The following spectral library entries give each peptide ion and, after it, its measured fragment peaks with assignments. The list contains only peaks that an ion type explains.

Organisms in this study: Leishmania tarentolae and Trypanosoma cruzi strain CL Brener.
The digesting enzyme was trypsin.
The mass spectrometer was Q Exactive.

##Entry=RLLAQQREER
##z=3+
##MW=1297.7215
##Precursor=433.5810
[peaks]
101.072 181 <Imm-Q>
112.087 153 <Imm-R-NH3>
175.120 401 <y1>
304.162 474 <y2>
383.277 347 <b3>
415.196 122 <y3-H2O>
427.907 999 <parent-NH3+++>
454.314 258 <b4>
498.296 268 <b8++>
515.276 157 <y8++>
562.816 185 <b9++>
563.311 210 <y9-NH3++>
571.819 452 <y9++>
582.374 128 <b5>
700.338 137 <y5-NH3>
P(correct): 99%